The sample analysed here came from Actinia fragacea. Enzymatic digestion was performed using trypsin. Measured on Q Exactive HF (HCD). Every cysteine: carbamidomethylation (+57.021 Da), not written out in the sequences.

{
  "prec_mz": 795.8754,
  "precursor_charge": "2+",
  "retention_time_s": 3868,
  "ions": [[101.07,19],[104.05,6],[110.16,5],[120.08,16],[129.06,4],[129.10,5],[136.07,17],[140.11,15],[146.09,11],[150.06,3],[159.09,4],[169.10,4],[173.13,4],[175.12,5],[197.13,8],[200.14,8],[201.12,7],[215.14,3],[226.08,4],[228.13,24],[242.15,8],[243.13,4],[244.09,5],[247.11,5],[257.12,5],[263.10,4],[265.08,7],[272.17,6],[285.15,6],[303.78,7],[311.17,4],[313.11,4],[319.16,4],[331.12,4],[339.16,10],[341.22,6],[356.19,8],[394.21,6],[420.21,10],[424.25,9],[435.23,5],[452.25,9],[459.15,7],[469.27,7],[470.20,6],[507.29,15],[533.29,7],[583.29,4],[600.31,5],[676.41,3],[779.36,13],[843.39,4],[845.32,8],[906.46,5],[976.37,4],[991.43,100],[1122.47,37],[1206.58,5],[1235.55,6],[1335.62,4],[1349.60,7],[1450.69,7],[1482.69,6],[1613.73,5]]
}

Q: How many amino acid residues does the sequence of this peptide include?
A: Residue count: 15.

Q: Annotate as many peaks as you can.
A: y3+ at 319.16, y4+ at 420.21, y5+ at 533.29, y7+ at 779.36, y9+ at 991.43, y10+ at 1122.47, y11+ at 1235.55, y12+ at 1349.60, b2+ at 129.06, b3+ at 242.15, b4+ at 356.19, b5+ at 469.27, b6+ at 600.31, y1-H2O+ at 129.10, b4-NH3+ at 339.16, b5-NH3+ at 452.25, b6-NH3+ at 583.29, a2+ at 101.07, internal-LT-H2O at 197.13, internal-LN-CO at 200.14, internal-LT at 215.14, internal-LN at 228.13, internal-LNL at 341.22, internal-PDMD at 459.15, imm M at 104.05

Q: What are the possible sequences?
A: GALNLMPDMDLTGDK
Probability correct: 99%

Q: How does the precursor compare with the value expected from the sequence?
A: Calculated m/z 795.8787 implies an error of -4.2 ppm.